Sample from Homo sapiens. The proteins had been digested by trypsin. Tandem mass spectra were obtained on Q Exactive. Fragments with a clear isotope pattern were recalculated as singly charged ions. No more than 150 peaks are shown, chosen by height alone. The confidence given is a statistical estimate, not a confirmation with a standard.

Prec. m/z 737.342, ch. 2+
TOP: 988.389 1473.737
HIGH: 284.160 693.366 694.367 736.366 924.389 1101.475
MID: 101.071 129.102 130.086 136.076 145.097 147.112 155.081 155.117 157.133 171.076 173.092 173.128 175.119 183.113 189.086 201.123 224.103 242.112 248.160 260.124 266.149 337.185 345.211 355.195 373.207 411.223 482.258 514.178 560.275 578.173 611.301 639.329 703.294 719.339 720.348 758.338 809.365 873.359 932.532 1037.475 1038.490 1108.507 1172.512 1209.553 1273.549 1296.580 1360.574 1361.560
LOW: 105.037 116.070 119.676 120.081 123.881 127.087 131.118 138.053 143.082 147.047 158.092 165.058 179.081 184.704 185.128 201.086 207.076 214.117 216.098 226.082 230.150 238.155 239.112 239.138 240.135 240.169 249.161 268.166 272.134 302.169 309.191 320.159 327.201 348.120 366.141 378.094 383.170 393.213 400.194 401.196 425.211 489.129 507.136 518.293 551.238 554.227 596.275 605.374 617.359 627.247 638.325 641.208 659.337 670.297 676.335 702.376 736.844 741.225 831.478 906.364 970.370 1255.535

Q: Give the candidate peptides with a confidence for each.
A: ISTAIDDM(+15.99)EAYTK (secure)

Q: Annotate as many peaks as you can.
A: 129.102 y1-H2O+, 130.086 y1-NH3+, 136.076 imm. Y, 147.112 y1+, 173.128 a2+, 183.113 b2-H2O+, 201.123 b2+, 230.150 y2-H2O+, 242.112 internal-STA-H2O, 248.160 y2+, 249.161 y2+ isotope, 260.124 internal-STA, 284.160 b3-H2O+, 302.169 b3+, 345.211 a4+, 348.120 internal-M(+15.99)EA, 355.195 b4-H2O+, 373.207 b4+, 378.094 internal-DDM(+15.99), 393.213 y3-H2O+, 411.223 y3+, 482.258 y4+, 507.136 internal-DDM(+15.99)E, 551.238 y9++, 611.301 y5+, 758.338 y6+, 809.365 y7-CH4SO+, 873.359 y7+, 924.389 y8-CH4SO+, 970.370 y8-H2O+, 988.389 y8+, 1037.475 y9-CH4SO+, 1101.475 y9+, 1108.507 y10-CH4SO+, 1172.512 y10+, 1209.553 y11-CH4SO+, 1255.535 y11-H2O+, 1273.549 y11+, 1360.574 y12+

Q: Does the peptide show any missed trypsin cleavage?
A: No.

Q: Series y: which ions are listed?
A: y1, y2, y3, y4, y5, y6, y7, y8, y9, y10, y11 and y12.